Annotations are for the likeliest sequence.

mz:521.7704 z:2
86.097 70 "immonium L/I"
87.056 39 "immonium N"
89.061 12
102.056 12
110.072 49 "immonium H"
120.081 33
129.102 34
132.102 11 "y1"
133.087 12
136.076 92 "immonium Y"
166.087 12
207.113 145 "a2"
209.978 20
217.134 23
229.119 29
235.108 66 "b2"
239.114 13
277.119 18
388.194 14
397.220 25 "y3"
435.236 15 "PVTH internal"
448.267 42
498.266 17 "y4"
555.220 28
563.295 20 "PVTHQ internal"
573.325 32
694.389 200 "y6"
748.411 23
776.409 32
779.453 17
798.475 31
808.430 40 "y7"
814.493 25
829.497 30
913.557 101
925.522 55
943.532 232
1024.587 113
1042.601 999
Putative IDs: {"AYNPVTHQL": "firm"}
Modified residues: none | Molecular formula: C47H71N13O14 | Calculated monoisotopic mass: 1041.5243 Da | Error: +1.8 ppm | Share of listed intensity explained: 28% | Protein match: Cell adhesion molecule-related/down-regulated by oncogenes (CDON, Q4KMG0) | Protein positions: 193-201

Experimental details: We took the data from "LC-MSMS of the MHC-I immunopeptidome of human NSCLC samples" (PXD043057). Biological source: Homo sapiens. No protease was used to prepare these peptides. Acquisition was done on orbitrap.